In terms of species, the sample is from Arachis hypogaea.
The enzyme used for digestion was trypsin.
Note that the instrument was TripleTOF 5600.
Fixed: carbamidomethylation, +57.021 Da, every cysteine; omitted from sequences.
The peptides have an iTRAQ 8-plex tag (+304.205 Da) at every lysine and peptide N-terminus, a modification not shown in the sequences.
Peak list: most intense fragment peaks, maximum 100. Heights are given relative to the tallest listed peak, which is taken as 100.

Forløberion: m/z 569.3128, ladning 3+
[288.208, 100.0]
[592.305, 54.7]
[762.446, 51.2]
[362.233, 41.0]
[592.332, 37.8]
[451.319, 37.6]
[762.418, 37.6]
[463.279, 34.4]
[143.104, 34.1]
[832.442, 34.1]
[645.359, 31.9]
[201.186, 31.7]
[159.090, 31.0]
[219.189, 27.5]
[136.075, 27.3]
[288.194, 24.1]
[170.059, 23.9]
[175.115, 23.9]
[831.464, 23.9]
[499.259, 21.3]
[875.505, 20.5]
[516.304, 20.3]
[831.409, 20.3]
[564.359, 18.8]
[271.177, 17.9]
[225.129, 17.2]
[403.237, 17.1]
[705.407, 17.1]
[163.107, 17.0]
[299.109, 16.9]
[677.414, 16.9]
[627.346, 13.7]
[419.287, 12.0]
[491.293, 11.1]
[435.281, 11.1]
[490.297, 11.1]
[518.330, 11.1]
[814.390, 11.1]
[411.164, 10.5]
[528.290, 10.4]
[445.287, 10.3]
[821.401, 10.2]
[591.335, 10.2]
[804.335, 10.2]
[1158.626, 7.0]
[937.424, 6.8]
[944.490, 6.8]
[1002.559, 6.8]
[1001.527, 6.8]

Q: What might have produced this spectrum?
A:
1. GTELGIWELDLR, 99%

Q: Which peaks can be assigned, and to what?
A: 159.090: imm(W), 271.177: y2-NH3, 288.208: y2, 362.233: b1, 403.237: y3, 435.281: a2, 463.279: b2, 516.304: y4, 592.332: b3, 627.346: y5-H2O, 645.359: y5, 677.414: a4, 705.407: b4, 762.418: b5, 875.505: b6, 1001.527: y8

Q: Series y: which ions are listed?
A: y2, y3, y4, y5 and y8.

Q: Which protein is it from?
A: Protein SSUH2 homolog (Ahy_B04g072524, A0A444ZN52), residues 163 to 174; it is shared, with other genes numbering 1.

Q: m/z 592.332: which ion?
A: m/z 592.332 is identified as b3, representing the first 3 residues (GTE), charge 1+.